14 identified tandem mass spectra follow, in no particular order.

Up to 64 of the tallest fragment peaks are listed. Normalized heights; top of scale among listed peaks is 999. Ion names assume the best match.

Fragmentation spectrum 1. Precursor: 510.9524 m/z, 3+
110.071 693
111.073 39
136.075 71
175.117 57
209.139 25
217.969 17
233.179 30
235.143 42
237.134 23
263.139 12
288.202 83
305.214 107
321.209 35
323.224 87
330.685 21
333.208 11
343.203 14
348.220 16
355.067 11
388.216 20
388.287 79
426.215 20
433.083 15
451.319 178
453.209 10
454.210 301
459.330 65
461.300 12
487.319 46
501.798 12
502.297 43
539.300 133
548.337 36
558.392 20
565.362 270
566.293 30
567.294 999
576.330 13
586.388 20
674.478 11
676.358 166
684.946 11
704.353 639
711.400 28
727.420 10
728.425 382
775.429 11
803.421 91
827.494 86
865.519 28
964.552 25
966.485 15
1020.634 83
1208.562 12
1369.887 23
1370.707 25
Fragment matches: y1 +K[+304.2071] 451.32; y2 +N 565.36; y3 +Y 728.43; y4 +V 827.49; y5 +H 964.55; b1 +[+304.2071]-C[+45.9877] 454.21; b2 +I 567.29; b3 +H 704.35; b4 +V 803.42; b5 +Y 966.49; y2-NH3 548.34; y3-NH3 711.40; a1 426.22; a2 539.30; a3 676.36; a4 775.43; int. HV-CO 209.14; int. VY-CO 235.14; int. HV 237.13; int. VY 263.14; immonium H 110.07; immonium Y 136.08; whole tag 305.21; immonium H 13C 111.07
Match: [+304.2071]-C[+45.9877]IHVYNK[+304.2071]
Confidence: 0.90
Protein match: Large ribosomal subunit protein uL14m (Mrpl14, Q9D1I6)
Species: Mus musculus

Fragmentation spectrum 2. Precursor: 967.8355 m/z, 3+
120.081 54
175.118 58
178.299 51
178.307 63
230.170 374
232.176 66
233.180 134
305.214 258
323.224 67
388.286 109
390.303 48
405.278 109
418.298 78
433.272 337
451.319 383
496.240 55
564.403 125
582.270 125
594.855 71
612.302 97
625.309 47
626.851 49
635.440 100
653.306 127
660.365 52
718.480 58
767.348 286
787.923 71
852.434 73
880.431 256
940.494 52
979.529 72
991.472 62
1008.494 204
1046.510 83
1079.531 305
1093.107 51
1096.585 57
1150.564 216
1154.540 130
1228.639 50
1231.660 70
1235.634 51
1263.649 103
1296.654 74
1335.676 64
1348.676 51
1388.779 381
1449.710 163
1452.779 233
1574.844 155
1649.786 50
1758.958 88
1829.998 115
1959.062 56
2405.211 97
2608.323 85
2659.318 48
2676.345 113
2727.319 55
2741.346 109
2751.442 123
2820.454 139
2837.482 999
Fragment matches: y1 +K[+304.2071] 451.32; y2 +L 564.40; y3 +A 635.44; y8^2 626.85; y10 +AE 1452.78; b1 +[+304.2071]-Q 433.27; b2 +C[+45.9877] 582.27; b3 +A 653.31; b4 +N 767.35; b5 +L 880.43; b6 +Q 1008.49; b7 +A 1079.53; b8 +A 1150.56; b9 +I 1263.65; b11 +AD 1449.71; b13 +AE 1649.79; y4-CH4SO 718.48; y8-CH4SO^2 594.86; y10-CH4SO 1388.78; y12-CH4SO 1574.84; y14-CH4SO 1758.96; y15-CH4SO 1830.00; y20-CH4SO 2405.21; b6-NH3 991.47; a1 405.28; a3 625.31; a5 852.43; whole tag 305.21
Match: [+304.2071]-QC[+45.9877]ANLQAAIADAEQRGEM[+15.9949]ALK[+304.2071]
Confidence: 0.90

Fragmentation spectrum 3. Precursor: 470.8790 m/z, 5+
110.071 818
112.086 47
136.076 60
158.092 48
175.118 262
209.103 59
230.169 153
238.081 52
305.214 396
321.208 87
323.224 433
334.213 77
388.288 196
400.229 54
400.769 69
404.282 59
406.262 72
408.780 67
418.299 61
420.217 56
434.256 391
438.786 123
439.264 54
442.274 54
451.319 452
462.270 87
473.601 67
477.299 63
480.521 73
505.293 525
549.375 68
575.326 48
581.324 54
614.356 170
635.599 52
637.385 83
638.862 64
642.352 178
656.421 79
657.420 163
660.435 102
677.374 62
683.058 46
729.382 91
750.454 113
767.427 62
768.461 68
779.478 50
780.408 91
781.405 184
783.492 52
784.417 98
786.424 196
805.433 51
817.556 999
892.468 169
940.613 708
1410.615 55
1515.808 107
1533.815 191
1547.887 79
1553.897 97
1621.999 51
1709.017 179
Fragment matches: y1 +K[TMTpro] 451.32; y4 +PLR 817.56; y8 1622.00; y9 +S 1709.02; b1 +[TMTpro]-E 434.26; b2 +A 505.29; b3 +H 642.35; b4 +S 729.38; b7^3 +QEK[TMTpro] 473.60; b8 +D 1533.82; y4-NH3^2 400.77; b5-H2O^2 420.22; b8-H2O 1515.81; a1 406.26; a2 477.30; a3 614.36; int. AH 209.10; int. EK[TMTpro]D 677.37; int. QEK[TMTpro]D 805.43; immonium H 110.07; immonium R-NH3 112.09; whole tag 305.21
Match: [TMTpro]-EAHSQEK[TMTpro]DPLRK[TMTpro]
Confidence: 0.99
Share of listed intensity explained: 52%
Protein match: Protein ITPRID2 (Itprid2, Q922B9)
Species: Mus musculus

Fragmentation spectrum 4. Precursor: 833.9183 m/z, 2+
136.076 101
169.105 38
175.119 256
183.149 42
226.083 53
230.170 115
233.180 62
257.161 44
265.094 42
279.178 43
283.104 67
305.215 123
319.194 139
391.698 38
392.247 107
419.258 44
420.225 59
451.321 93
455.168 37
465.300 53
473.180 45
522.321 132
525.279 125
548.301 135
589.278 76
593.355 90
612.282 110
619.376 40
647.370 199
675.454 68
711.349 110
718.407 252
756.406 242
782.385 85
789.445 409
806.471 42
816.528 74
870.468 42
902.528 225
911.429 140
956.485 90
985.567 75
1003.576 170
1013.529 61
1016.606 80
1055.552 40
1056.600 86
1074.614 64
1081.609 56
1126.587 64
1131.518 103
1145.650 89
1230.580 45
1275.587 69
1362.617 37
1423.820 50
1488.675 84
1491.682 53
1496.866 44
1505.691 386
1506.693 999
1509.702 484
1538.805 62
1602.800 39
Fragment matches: y1 +R 175.12; y6 756.41; y8 +AE 956.49; y9 +V 1055.55; y10 +A 1126.59; y11 +C[+45.9877] 1275.59; b1 +[+304.2071]-S 392.25; b3 +C[+45.9877]A 612.28; b4 +V 711.35; b5 +A 782.39; b6 +E 911.43; b8 +YG 1131.52; b9 +V 1230.58; y2-NH3 257.16; y3-NH3 420.23; immonium Y 136.08; whole tag 305.22
Match: [+304.2071]-SC[+45.9877]AVAEYGVYVR
Confidence: 0.90
Protein match: Haptoglobin (Hp, Q61646)
Species: Mus musculus

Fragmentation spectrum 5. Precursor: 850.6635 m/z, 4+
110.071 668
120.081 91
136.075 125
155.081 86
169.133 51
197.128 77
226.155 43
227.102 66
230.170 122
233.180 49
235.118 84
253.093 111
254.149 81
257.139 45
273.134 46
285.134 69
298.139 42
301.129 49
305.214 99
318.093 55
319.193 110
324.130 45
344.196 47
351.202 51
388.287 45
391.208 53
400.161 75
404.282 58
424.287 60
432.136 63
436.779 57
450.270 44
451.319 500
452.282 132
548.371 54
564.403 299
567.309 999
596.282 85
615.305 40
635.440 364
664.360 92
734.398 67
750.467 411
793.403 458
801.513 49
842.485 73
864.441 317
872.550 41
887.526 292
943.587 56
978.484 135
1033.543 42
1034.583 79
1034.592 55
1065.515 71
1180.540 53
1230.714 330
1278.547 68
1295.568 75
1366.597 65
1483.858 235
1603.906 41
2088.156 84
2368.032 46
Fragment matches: y1 +K[+304.2071] 451.32; y2 +L 564.40; y3 +A 635.44; y4 +D 750.47; y5 +H 887.53; y6 +F 1034.59; y8 +PV 1230.71; y11 +PGV 1483.86; b1 +[+304.2071]-F 452.28; b2 +D 567.31; b3 +P 664.36; b4 +E 793.40; b5 +A 864.44; b6 +N 978.48; b7 +S 1065.52; b8 +D 1180.54; b9 +D 1295.57; b10 +A 1366.60; b9-NH3 1278.55; a1 424.29; int. PG 155.08; int. VP-CO 169.13; int. VP 197.13; int. PE 227.10; int. HP 235.12; int. HD 253.09; int. PGV 254.15; int. FH-CO 257.14; int. YH-CO 273.13; int. FH 285.13; int. PEA 298.14; int. YH 301.13; int. SDD 318.09; int. HDA 324.13; int. PVF 344.20; int. PGVP 351.20; int. HPGV 391.21; int. FHD 400.16; int. NSDD 432.14; int. PGVPV 450.27; int. PVFHD 596.28; immonium H 110.07; immonium F 120.08; immonium Y 136.08; whole tag 305.21
Match: [+304.2071]-FDPEANSDDAC[+45.9877]TYHPGVPVFHDALK[+304.2071]
Confidence: 0.90
Protein match: Cysteine and histidine-rich domain-containing protein 1 (Chordc1, Q9D1P4)
Species: Mus musculus

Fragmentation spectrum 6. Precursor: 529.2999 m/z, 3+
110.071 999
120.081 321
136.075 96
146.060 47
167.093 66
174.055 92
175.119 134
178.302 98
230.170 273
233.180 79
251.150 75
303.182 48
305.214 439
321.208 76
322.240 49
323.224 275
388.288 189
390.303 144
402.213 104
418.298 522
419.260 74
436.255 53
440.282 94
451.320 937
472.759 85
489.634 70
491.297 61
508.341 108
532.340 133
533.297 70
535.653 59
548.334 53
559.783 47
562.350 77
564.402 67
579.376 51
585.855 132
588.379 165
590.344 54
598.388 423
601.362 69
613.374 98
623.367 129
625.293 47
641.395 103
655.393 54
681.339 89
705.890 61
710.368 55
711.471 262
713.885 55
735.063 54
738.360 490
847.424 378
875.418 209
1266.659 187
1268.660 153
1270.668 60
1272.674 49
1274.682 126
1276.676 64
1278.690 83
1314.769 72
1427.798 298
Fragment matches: y1 +K[+304.2071] 451.32; y2 +F 598.39; y3 +L 711.47; b1 +[+304.2071]-I 418.30; b2 +N 532.34; b3 +C[+45.9877] 681.34; b4 +G 738.36; b5 +H 875.42; a1 390.30; a4 710.37; a5 847.42; int. HL 251.15; immonium H 110.07; immonium F 120.08; whole tag 305.21
Match: [+304.2071]-INC[+45.9877]GHLFK[+304.2071]
Confidence: 0.90
Protein match: Regulator of microtubule dynamics protein 2 (Rmdn2, Q8BSE0)
Species: Mus musculus

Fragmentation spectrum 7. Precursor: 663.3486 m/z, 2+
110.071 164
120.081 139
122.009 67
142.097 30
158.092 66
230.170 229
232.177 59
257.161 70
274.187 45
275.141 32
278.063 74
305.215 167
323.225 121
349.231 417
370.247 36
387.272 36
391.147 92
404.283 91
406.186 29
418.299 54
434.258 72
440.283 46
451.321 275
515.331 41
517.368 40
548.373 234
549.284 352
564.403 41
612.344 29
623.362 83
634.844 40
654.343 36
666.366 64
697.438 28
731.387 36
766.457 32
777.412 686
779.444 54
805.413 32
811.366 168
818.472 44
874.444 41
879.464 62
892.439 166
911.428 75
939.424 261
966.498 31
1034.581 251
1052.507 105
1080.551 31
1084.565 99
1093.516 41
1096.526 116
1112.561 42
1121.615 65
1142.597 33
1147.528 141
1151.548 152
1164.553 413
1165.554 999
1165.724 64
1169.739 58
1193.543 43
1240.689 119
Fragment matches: y2 +VR 274.19; y3 +L 387.27; y4 +Q 515.33; y6 +LC[+45.9877] 777.41; y7 +D 892.44; b1 +[+304.2071]-E 434.26; b2 +D 549.28; b4 +LC[+45.9877] 811.37; b5 +Q 939.42; b6 +L 1052.51; y1-NH3 158.09; y2-NH3 257.16; y3-NH3 370.25; a5 911.43; precursor-H2O^2 654.34; int. LC[+45.9877]Q 391.15; whole tag 305.22
Match: [+304.2071]-EDLC[+45.9877]QLVR
Confidence: 0.90
Protein match: Protein mono-ADP-ribosyltransferase PARP4 (Parp4, E9PYK3)
Species: Mus musculus

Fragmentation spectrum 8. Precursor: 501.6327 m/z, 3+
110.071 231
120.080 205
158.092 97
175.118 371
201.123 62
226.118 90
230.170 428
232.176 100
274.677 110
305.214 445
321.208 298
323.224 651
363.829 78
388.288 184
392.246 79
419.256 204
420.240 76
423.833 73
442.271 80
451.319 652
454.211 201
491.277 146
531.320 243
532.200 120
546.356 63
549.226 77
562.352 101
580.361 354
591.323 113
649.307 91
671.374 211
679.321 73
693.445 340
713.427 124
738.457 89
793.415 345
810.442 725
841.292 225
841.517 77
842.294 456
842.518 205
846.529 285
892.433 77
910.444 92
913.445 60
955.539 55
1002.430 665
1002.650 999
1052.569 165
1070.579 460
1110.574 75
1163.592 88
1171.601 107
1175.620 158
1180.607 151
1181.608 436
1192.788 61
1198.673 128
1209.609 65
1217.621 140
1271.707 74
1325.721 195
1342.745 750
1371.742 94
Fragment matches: y1 +K[TMTpro] 451.32; y2 +E 580.36; y3 +L 693.45; y5 +FD 955.54; b1 +[TMTpro]-S 392.25; b2^2 +R 274.68; b4 +FD 810.44; b6 +LE 1052.57; y2-H2O 562.35; b2-NH3 531.32; b4-NH3 793.42; immonium F 120.08; whole tag 305.21
Match: [TMTpro]-SRFDLEK[TMTpro]
Confidence: 0.99
Share of listed intensity explained: 27%
Protein match: Calcium uniporter protein, mitochondrial (Mcu, Q3UMR5)
Species: Mus musculus

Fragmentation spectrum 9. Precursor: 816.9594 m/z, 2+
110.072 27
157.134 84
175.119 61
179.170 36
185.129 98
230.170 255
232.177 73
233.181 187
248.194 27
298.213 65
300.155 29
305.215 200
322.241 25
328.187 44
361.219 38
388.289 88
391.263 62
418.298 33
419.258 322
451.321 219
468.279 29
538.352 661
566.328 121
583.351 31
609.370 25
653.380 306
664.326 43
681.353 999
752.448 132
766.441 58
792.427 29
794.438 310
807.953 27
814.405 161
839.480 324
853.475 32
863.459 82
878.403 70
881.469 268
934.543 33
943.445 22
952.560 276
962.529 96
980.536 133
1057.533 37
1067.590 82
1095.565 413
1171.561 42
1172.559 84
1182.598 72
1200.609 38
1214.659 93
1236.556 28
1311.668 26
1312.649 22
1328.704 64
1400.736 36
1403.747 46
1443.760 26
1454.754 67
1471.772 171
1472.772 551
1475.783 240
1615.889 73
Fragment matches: y1 +K[TMTpro] 451.32; y2 +S 538.35; y3 +D 653.38; y4 +V 752.45; y5 +S 839.48; y6 +I 952.56; y7 +D 1067.59; y8 +F 1214.66; b1 +[TMTpro]-N 419.26; b2 +F 566.33; b3 +D 681.35; b4 +I 794.44; b5 +S 881.47; b6 +V 980.54; b7 +D 1095.57; b8 +S 1182.60; b3-NH3 664.33; b5-H2O 863.46; b6-H2O 962.53; a1 391.26; a4 766.44; a5 853.48; precursor-H2O^2 807.95; whole tag 305.22
Match: [TMTpro]-NFDISVDSK[TMTpro]
Confidence: 0.99
Share of listed intensity explained: 63%
Protein match: Prominin 1 (Prom1, G5E8G5)
Species: Mus musculus

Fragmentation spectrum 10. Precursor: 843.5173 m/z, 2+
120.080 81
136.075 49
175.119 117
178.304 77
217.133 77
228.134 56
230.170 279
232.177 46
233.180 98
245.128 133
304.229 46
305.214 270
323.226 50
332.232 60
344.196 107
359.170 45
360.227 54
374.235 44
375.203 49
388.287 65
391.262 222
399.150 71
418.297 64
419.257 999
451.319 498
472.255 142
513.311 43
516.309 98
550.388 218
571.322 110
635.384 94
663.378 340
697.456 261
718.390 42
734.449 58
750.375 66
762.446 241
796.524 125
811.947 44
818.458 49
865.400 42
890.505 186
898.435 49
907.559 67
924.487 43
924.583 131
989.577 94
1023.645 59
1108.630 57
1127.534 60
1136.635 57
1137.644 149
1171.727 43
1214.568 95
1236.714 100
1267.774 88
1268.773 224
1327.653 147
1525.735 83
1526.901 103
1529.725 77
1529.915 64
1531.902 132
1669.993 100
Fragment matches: y1 +K[TMTpro] 451.32; y2 +V 550.39; y3 +F 697.46; y4 +V 796.52; y5 +Q 924.58; y6 +V 1023.65; y8 +PF 1267.77; b1 +[TMTpro]-N 419.26; b2 +P 516.31; b3 +F 663.38; b4 +V 762.45; b5 +Q 890.51; b6 +V 989.58; b7 +F 1136.64; y5-NH3 907.56; a1 391.26; a3 635.38; a4 734.45; int. PF-CO 217.13; int. VQ 228.13; int. PF 245.13; int. PFV 344.20; int. FVQ 375.20; int. PFVQ 472.26; int. PFVQV 571.32; int. PFVQVF 718.39; immonium F 120.08; whole tag 305.21
Match: [TMTpro]-NPFVQVFVK[TMTpro]
Confidence: 0.99
Share of listed intensity explained: 63%
Protein match: Glucosylceramide transporter ABCA12 (Abca12, E9Q876)
Species: Mus musculus

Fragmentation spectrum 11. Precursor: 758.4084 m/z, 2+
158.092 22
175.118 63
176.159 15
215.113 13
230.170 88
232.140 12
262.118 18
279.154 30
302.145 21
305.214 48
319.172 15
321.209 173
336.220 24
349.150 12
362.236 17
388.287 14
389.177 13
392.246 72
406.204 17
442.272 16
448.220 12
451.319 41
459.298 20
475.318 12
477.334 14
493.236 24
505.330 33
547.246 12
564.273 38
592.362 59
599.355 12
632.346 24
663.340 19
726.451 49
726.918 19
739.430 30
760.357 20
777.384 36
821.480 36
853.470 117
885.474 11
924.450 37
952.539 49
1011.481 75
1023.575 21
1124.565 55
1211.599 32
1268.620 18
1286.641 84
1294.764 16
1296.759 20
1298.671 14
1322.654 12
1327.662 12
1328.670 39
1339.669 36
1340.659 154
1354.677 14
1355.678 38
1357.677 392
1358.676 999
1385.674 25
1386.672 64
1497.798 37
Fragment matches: y1 +R 175.12; y2 +G 232.14; y3 +S 319.17; y4 +S 406.20; y5 +S 493.24; y6 +A 564.27; y7 +V 663.34; y8 +N 777.38; y9 +F 924.45; y10 +S 1011.48; y11 +I 1124.57; b1 +[TMTpro]-S 392.25; b2 +I 505.33; b3 +S 592.36; b4 +F 739.43; b5 +N 853.47; b6 +V 952.54; b7 +A 1023.58; y1-NH3 158.09; y2-NH3 215.11; y3-NH3 302.15; y4-NH3 389.18; y6-NH3 547.25; y8-NH3 760.36; a2 477.33; int. SFN 349.15; int. SFNV 448.22; whole tag 305.21
Match: [TMTpro]-SISFNVASSSGR
Confidence: 0.99
Share of listed intensity explained: 27%
Protein match: Keratin, type II cytoskeletal 73 (Krt73, Q6NXH9)
Species: Mus musculus

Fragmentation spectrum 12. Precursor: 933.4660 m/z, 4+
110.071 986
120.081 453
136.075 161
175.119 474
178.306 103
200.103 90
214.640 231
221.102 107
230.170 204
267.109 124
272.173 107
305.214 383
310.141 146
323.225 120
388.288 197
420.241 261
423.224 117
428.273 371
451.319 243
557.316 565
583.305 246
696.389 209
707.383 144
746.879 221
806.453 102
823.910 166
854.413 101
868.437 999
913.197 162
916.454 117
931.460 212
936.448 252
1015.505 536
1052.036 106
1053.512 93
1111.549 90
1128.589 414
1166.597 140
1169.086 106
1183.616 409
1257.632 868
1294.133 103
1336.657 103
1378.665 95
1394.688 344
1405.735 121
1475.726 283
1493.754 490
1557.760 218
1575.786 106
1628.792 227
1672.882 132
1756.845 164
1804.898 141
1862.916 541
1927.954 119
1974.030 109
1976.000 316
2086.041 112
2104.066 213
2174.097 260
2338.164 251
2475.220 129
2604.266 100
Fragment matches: y1 +R 175.12; y3 +PR 428.27; y3^2 214.64; y4 +E 557.32; y10 1183.62; y13^2 +PPD 746.88; y16 +PSQ 1804.90; y17^2 +G 931.46; y19^2 +QL 1052.04; y20 +A 2174.10; y21^2 +Y 1169.09; b1 +[TMTpro]-D 420.24; b2 +Y 583.31; b3 +L 696.39; b5 +GD 868.44; b6 +F 1015.51; b7 +I 1128.59; b8 +E 1257.63; b9 +H 1394.69; b10 +Y 1557.76; b11 +A 1628.79; b12 +Q 1756.85; y9-NH3 1053.51; y10-NH3 1166.60; y12-NH3 1378.67; y13-NH3 1475.73; y19-NH3 2086.04; b17-NH3^2 1111.55; int. AQ 200.10; int. EH 267.11; int. PPD 310.14; int. PPDL 423.22; immonium H 110.07; immonium F 120.08; immonium Y 136.08; whole tag 305.21
Match: [TMTpro]-DYLGDFIEHYAQLGPSQPPDLAQAQDEPRR
Confidence: 0.99
Share of listed intensity explained: 69%
Protein match: Transcriptional activator protein Pur-alpha (Pura, P42669)
Species: Mus musculus

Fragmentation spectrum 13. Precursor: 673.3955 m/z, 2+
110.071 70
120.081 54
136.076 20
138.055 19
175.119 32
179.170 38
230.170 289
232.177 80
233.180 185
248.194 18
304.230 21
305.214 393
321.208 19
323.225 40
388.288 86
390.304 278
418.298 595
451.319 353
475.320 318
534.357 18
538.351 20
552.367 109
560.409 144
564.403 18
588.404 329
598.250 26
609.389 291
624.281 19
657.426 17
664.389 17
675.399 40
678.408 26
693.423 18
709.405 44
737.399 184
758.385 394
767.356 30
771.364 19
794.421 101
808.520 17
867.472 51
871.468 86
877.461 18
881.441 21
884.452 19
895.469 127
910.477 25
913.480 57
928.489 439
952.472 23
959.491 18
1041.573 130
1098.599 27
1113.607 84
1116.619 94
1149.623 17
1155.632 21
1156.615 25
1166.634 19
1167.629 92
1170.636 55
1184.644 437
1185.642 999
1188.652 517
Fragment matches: y1 +K[+304.2071] 451.32; y2 +T 552.37; y3 +G 609.39; y4 +C[+45.9877] 758.39; y5 +L 871.47; y6 +G 928.49; b1 +[+304.2071]-L 418.30; b2 +G 475.32; b3 +L 588.40; b4 +C[+45.9877] 737.40; b5 +G 794.42; b6 +T 895.47; y2-H2O 534.36; y6-H2O 910.48; b6-H2O 877.46; a1 390.30; a3 560.41; a4 709.41; a6 867.47; precursor-H2O^2 664.39; whole tag 305.21
Match: [+304.2071]-LGLC[+45.9877]GTK[+304.2071]
Confidence: 0.90
Protein match: Xanthine dehydrogenase/oxidase (Xdh, Q00519)
Species: Mus musculus

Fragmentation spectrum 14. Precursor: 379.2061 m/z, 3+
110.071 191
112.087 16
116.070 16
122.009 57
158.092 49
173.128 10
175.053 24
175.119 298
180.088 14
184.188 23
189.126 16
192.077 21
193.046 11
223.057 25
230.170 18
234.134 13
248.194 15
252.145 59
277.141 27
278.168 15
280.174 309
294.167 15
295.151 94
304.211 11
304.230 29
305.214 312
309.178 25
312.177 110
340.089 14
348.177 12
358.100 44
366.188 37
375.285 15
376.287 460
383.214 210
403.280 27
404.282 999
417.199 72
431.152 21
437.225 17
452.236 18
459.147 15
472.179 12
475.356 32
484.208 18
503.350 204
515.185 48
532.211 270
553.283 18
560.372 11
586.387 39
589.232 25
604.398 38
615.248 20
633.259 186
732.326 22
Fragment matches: y1 +R 175.12; y2 +H 312.18; y3 +A 383.21; y4 +C[+45.9877] 532.21; y5 +T 633.26; y6 +V 732.33; b1 +[+304.2071]-V 404.28; b2 +V 503.35; b3 +T 604.40; y1-NH3 158.09; y2-H2O 294.17; y2-NH3 295.15; y3-NH3 366.19; y4-NH3 515.19; y5-H2O 615.25; b3-H2O 586.39; a1 376.29; a2 475.36; int. C[+45.9877]AH 358.10; int. TC[+45.9877]AH 459.15; immonium H 110.07; immonium R-NH3 112.09; whole tag 305.21
Match: [+304.2071]-VVTC[+45.9877]AHR
Confidence: 0.90
Protein match: Integrin alpha-6 (Itga6, Q61739)
Species: Mus musculus

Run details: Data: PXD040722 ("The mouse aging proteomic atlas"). The biological material was derived from Mus musculus. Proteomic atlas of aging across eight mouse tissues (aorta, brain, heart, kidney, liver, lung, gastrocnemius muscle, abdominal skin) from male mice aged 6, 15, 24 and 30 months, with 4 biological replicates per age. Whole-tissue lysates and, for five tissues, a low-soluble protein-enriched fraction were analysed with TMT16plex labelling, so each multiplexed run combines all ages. Protease: trypsin. Analysis was carried out on Orbitrap Fusion Lumos.